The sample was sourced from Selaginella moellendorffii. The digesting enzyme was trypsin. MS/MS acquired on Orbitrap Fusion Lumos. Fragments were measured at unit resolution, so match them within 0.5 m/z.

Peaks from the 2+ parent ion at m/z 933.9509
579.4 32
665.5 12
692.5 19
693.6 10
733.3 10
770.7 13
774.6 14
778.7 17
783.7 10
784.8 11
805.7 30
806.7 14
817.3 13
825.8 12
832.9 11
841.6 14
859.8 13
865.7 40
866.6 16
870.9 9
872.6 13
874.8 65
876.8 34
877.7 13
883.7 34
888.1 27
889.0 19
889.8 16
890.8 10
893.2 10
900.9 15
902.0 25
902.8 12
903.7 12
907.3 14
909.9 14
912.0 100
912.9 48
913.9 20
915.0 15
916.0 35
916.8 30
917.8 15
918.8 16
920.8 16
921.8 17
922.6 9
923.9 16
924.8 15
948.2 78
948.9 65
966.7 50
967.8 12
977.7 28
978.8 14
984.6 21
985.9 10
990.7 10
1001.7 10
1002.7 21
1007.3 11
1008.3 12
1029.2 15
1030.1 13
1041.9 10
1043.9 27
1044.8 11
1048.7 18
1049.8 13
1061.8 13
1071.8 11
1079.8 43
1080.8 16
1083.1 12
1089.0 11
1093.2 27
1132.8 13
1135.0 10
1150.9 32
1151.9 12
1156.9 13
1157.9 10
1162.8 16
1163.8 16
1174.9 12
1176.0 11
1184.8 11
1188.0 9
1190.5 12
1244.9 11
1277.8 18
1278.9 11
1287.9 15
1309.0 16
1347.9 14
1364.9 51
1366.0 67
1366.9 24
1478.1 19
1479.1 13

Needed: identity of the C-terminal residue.
Arginine [R].

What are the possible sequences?
DWTVGGTALTSLM[Oxidation]DVER 99%

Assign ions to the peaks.
y(5) at 665.5 | y(14)^2 at 733.3 | y(6) at 778.7 | y(15)^2 at 783.7 | y(7) at 865.7 | y(7)+i at 866.6 | y(16)^2 at 876.8 | b(9)-H2O at 883.7 | y(8) at 966.7 | y(8)+i at 967.8 | b(10) at 1002.7 | y(9) at 1079.8 | y(9)+i at 1080.8 | y(10)-H2O at 1132.8 | y(10) at 1150.9 | y(10)+i at 1151.9 | b(12)-H2O at 1184.8 | y(12) at 1309.0 | y(13)-H2O at 1347.9 | y(13) at 1366.0 | y(13)+i at 1366.9

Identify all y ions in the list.
y5, y6, y7, y8, y9, y10, y12, y13, y14, y15 and y16.

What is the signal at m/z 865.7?
For m/z 865.7, the assignment is y(7): the last 7 residues (SLMDVER), charge 1+.

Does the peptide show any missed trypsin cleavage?
None.